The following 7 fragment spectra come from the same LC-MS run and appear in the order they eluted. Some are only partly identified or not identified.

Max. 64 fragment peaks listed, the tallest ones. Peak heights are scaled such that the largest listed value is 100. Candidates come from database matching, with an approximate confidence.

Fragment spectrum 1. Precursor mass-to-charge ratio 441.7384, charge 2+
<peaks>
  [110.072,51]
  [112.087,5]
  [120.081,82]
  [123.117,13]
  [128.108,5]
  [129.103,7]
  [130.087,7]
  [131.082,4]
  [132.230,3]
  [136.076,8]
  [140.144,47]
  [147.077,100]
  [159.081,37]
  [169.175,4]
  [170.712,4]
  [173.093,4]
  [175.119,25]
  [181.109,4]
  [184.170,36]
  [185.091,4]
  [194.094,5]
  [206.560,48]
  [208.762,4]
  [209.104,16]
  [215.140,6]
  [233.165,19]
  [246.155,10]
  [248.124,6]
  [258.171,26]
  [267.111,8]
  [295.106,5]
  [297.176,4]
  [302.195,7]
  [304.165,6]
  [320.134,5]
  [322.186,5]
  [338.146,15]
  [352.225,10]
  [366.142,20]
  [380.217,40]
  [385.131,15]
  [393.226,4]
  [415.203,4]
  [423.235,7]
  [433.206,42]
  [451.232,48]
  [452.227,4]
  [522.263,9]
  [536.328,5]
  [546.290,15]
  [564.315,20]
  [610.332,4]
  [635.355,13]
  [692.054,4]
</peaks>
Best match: no peptide assigned

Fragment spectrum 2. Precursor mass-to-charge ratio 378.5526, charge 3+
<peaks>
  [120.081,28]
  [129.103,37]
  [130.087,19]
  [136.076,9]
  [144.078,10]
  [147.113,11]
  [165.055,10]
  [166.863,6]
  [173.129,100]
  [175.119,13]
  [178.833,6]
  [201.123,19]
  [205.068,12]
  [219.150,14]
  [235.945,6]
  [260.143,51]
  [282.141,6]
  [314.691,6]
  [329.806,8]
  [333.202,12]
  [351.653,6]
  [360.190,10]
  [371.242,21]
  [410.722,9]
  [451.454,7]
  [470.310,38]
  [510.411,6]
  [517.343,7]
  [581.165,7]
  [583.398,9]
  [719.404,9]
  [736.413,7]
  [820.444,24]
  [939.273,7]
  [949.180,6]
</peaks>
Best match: ISLTSDKLEK
Conf.: probable
Chemical formula: C49H88N12O18
Protein match: Aminotransferase (PF1702, Q8U097)
Taxon: Pyrococcus furiosus
Peak assignments: {"129.103": "y1-H2O", "130.087": "y1-NH3", "147.113": "y1", "173.129": "a2", "201.123": "b2", "410.722": "y7^2+", "517.343": "y4", "719.404": "y6", "820.444": "y7"}

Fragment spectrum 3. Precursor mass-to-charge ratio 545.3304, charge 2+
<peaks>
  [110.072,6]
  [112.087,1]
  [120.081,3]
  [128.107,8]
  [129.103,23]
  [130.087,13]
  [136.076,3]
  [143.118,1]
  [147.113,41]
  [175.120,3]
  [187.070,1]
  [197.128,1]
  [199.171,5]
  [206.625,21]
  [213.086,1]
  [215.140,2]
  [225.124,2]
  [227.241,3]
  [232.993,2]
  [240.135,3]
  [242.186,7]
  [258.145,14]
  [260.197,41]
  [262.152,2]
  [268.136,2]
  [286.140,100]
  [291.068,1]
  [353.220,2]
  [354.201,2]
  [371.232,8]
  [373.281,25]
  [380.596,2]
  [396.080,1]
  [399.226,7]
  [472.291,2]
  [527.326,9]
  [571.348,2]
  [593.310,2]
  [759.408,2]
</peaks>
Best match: no reliable match

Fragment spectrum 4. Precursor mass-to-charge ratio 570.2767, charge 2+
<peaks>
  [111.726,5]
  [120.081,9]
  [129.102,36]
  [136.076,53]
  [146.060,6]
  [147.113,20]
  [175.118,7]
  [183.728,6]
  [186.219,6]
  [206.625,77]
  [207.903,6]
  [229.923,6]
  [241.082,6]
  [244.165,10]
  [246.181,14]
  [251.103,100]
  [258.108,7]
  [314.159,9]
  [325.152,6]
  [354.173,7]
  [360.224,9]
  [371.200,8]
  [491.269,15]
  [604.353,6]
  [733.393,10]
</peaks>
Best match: DYQELMNVK
Conf.: secure
Chemical formula: C49H78N12O17S
Protein match: Keratin, type II cytoskeletal 2 epidermal (KRT2, P35908)
Taxon: Homo sapiens
Peak assignments: {"129.102": "y1-H2O", "136.076": "Y immonium", "147.113": "y1", "246.181": "y2", "251.103": "a2", "258.108": "int(QE)", "360.224": "y3", "491.269": "y4", "604.353": "y5", "733.393": "y6"}

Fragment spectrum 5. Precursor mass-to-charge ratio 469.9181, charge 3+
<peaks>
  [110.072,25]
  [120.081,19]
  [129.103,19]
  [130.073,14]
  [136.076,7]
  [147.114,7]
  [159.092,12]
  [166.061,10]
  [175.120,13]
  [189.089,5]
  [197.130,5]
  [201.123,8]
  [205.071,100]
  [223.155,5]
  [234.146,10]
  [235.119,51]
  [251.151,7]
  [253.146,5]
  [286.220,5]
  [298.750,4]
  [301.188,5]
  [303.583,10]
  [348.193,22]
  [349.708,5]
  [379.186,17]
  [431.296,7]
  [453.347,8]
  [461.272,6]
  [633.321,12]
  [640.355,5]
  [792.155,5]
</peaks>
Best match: IPHLWQGDINSK
Conf.: probable
Chemical formula: C64H98N18O18
Peak assignments: {"110.072": "H immonium", "129.103": "y1-H2O", "147.114": "y1", "159.092": "W immonium", "234.146": "y2", "348.193": "y3", "461.272": "y4", "633.321": "y6"}

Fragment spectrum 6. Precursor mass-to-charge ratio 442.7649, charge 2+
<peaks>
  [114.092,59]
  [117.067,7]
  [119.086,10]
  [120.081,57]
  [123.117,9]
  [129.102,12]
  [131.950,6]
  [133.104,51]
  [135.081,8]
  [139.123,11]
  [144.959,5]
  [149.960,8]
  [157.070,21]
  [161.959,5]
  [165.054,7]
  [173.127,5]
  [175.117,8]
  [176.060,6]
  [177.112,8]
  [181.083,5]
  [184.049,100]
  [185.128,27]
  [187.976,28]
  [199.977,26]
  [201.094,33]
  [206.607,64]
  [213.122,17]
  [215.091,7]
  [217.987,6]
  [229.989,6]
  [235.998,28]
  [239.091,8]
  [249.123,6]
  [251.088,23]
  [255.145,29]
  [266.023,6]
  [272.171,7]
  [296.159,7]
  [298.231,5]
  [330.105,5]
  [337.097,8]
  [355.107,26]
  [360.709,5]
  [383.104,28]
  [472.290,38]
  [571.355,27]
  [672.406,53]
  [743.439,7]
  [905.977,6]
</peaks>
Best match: no peptide assigned

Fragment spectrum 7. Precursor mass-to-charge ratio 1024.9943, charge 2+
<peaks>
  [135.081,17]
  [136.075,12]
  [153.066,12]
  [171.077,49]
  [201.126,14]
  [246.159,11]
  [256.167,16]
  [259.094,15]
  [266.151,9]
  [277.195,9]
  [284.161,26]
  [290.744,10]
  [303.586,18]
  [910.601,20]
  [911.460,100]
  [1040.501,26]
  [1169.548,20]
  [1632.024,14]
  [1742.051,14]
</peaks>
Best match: no peptide assigned

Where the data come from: Sample source (organism): Pyrococcus furiosus. The proteins underwent trypsin digestion. MS/MS acquired on Q Exactive HF.